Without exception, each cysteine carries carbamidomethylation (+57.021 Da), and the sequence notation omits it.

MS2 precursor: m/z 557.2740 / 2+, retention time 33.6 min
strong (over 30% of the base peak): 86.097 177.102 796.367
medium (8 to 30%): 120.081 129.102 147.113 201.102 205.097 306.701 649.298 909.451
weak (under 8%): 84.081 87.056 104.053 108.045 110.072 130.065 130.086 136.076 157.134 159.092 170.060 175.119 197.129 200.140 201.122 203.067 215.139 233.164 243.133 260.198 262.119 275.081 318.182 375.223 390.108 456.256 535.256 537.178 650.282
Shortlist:
1) GFIFNCDIK (very strong)
Elemental formula: C51H76N12O14S; Calculated monoisotopic mass: 1112.5325 Da; Matched intensity: 77%; Bonds covered: 7 of 8; Protein match: RNA 3'-terminal phosphate cyclase (RTCA, O00442); Location: 148-156; Organism: Homo sapiens; Observed mass: 1112.533 Da; Order not fixed by the main ion series: G1-F2
Peak identities: 84.08 [K-NH3 immonium], 86.10 [L/I immonium], 87.06 [N immonium], 120.08 [F immonium], 129.10 [y1-H2O], 130.09 [y1-NH3], 147.11 [y1], 177.10 [a2], 205.10 [b2], 260.20 [y2], 262.12 [internal FN], 275.08 [internal NC], 318.18 [b3], 375.22 [y3], 390.11 [internal NCD], 535.26 [y4], 537.18 [internal FNCD], 649.30 [y5], 796.37 [y6], 909.45 [y7]

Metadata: Sample source (organism): Homo sapiens. Fragmentation mode: HCD.